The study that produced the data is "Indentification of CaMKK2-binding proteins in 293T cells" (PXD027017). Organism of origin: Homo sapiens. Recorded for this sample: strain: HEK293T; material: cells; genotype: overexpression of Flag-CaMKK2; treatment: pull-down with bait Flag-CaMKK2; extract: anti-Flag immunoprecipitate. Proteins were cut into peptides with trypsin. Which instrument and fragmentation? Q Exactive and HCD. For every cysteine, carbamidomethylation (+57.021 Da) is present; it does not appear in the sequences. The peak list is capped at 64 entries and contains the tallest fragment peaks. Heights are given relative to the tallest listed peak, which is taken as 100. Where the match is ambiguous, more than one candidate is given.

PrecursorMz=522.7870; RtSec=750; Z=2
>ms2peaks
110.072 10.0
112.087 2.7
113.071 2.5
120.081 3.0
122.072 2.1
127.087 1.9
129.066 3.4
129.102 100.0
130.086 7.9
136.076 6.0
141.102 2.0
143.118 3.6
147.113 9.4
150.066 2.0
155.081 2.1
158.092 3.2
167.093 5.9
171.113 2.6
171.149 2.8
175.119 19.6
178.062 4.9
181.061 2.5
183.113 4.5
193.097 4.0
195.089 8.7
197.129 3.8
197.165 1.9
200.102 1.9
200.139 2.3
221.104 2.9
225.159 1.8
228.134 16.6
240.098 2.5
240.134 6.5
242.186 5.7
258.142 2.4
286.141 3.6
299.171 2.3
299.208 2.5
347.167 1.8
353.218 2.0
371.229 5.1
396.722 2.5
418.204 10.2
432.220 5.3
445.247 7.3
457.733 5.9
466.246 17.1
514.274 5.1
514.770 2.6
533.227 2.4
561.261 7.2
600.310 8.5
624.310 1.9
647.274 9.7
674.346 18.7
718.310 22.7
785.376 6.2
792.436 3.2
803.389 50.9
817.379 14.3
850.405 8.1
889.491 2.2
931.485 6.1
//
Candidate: IKELEQER
Confidence: firm, 99%
Precursor mass error: -1.6 ppm | Matched intensity: 32% | Backbone bonds with an ion: 6 of 7 | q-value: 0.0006 | Protein's organism: Homo sapiens | Residues the ladder does not order: Q6-E7
Assignments: {"112.087": "Imm-R-NH3", "158.092": "y1-NH3", "175.119": "y1", "225.159": "b2-NH3", "242.186": "b2", "353.218": "b3-H2O", "371.229": "b3", "432.220": "y3", "457.733": "y7-NH3++", "466.246": "y7++", "514.274": "precursor-NH3++", "561.261": "y4", "674.346": "y5", "785.376": "y6-H2O", "803.389": "y6", "931.485": "y7"}